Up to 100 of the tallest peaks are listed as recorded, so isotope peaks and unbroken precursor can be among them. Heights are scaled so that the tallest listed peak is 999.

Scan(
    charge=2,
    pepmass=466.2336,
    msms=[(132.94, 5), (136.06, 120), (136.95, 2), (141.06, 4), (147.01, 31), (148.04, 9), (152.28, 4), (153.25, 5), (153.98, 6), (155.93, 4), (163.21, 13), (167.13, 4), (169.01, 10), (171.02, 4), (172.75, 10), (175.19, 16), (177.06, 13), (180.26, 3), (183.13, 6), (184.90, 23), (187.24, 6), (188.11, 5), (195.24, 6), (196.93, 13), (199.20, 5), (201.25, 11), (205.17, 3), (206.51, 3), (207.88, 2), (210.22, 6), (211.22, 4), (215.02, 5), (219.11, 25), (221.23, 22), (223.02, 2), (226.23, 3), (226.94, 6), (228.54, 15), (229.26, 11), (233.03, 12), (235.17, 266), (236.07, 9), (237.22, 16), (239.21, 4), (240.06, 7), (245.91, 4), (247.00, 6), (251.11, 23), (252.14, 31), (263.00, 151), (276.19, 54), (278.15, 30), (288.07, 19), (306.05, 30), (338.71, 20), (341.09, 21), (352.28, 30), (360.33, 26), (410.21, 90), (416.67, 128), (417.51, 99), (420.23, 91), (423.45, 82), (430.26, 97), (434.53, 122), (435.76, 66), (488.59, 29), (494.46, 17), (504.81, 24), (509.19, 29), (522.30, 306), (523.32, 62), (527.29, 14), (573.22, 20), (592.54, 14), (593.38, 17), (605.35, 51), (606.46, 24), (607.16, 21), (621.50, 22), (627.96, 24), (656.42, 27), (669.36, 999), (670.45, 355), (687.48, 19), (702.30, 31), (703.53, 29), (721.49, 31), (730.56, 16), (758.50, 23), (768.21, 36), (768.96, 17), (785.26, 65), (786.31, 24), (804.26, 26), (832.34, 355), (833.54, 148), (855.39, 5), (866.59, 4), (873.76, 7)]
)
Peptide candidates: {"VYM(ox)VFEK": "99%"}
Mods: oxidation on M3 | Molecular formula: C44H66N8O12S | Monoisotopic mass: 930.4521 Da | Error: +0.6 ppm | Matched intensity: 65% | Species: Bacillus subtilis
Annotation:
136.06	Y immonium
147.01	y1
235.17	a2
263.00	b2
276.19	y2
410.21	b3
416.67	y6²⁺
423.45	y3
509.19	b4
522.30	y4
523.32	y4+i
656.42	b5
669.36	y5
670.45	y5+i
785.26	b6
786.31	b6+i
832.34	y6

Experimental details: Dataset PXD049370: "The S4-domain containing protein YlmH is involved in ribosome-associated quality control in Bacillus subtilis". Sample origin: Bacillus subtilis subsp. subtilis str. 168. Enzyme: trypsin. The peptides were measured on Q Exactive Plus. Expect fragment mass errors of up to 0.5 m/z.